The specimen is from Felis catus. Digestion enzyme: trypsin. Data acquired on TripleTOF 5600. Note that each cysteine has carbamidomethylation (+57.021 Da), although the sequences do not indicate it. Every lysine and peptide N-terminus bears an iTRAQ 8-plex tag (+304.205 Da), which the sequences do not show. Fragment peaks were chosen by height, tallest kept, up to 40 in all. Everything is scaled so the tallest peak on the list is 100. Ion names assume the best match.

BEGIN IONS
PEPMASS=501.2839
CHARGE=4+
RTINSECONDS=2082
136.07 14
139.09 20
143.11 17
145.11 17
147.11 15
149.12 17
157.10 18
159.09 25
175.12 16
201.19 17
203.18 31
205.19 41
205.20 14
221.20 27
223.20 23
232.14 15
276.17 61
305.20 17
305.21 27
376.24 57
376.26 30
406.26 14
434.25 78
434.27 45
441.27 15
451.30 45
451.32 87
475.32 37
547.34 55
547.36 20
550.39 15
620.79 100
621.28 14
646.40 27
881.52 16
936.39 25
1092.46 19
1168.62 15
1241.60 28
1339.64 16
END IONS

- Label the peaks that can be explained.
    451.32 y1
  550.39 y2
  376.26 b1
  620.79 b7(2+)
  1339.64 b8
  136.07 Y immonium
  159.09 W immonium

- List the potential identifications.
  AEWYRDDVLVK, very high

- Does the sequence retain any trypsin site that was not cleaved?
  The sequence shows 1: after R5.